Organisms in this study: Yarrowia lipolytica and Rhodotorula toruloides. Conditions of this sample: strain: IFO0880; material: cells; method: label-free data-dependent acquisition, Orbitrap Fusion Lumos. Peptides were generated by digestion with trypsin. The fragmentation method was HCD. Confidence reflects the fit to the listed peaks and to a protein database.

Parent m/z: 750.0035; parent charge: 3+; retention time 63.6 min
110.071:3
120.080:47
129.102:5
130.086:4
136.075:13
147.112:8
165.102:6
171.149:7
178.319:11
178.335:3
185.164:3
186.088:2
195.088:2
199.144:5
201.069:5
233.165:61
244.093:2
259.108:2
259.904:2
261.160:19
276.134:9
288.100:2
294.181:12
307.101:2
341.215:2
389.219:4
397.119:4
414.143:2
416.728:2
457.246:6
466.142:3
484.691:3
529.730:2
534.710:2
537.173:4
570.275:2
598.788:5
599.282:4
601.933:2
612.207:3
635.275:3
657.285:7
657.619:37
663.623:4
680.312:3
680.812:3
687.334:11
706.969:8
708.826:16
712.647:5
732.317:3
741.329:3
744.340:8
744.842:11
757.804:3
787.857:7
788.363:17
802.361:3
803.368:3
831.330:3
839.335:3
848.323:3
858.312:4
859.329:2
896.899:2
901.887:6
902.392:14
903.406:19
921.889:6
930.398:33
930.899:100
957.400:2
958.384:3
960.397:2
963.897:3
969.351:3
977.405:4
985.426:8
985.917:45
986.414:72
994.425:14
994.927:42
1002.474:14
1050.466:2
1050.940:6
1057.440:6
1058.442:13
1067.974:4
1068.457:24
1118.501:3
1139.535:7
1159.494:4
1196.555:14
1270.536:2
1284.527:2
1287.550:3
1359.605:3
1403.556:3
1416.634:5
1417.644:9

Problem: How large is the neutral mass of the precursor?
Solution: Neutral mass: 2246.989 Da; formula: (m/z − 1.00728) × 3.

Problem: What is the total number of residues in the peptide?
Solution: The peptide is 19 residues long.

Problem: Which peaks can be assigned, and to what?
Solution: 147.112 -> y1, 294.181 -> y2, 457.246 -> y3, 687.334 -> y5, 802.361 -> y6, 903.406 -> y7, 1002.474 -> y8, 1139.535 -> y9, 570.275 -> y9 2+, 1196.555 -> y10, 598.788 -> y10 2+, 1359.605 -> y11, 680.312 -> y11 2+, 1416.634 -> y12, 708.826 -> y12 2+, 744.340 -> y13 2+, 787.857 -> y14 2+, 901.887 -> y15 2+, 930.398 -> y16 2+, 994.425 -> y17 2+, 1067.974 -> y18 2+, 261.160 -> b2, 389.219 -> b3, 129.102 -> y1-H2O, 130.086 -> y1-NH3, 921.889 -> y16-NH3 2+, 985.426 -> y17-H2O 2+, 985.917 -> y17-NH3 2+, 233.165 -> a2, 186.088 -> QG internal, 195.088 -> GH internal, 276.134 -> FQ internal, 414.143 -> QGC[+125.0477] internal, 110.071 -> immonium H, 120.080 -> immonium F, 136.075 -> immonium Y, 680.812 -> y11 2+ M+1, 744.842 -> y13 2+ M+1, 986.414 -> y17-NH3 2+ M+1, 1417.644 -> y12 M+1

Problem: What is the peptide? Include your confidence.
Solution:
1. LFQGC[+125.0477]SAGYGHVTDTEYFK (99%)

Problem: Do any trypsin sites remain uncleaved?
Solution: None present.

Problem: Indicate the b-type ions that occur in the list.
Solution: b2 and b3.